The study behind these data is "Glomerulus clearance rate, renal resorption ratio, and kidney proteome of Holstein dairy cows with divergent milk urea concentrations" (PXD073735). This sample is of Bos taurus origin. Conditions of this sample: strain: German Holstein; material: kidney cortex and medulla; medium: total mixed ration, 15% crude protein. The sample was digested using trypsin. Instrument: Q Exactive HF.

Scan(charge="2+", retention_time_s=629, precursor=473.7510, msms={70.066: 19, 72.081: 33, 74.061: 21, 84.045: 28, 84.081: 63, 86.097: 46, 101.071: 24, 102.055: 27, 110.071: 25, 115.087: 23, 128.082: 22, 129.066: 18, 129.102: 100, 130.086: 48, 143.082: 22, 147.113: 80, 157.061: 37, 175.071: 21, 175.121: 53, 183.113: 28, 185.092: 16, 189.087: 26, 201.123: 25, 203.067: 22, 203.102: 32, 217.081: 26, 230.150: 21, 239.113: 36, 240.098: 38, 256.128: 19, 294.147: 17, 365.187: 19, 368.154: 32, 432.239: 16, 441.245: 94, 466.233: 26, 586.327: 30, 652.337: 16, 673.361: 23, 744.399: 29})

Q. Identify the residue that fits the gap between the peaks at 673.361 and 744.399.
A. Observed 71.038, residue mass 71.037, matched to alanine (A).

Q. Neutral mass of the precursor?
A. Taking the proton mass 1.00728 off the m/z and then multiplying by 2 gives 945.487 Da.

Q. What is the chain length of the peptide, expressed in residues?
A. 9 residues.

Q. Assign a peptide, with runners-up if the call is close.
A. TTASPSQVR - very strong, 98%

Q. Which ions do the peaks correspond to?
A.
* 175.12 = y1 +R
* 586.33 = y5
* 673.36 = y6 +S
* 744.40 = y7 +A
* 203.10 = b2 +TT
* 185.09 = b2-H2O
* 256.13 = b3-H2O
* 74.06 = a1
* 70.07 = immonium P
* 72.08 = immonium V
* 84.05 = immonium Q-NH3
* 101.07 = immonium Q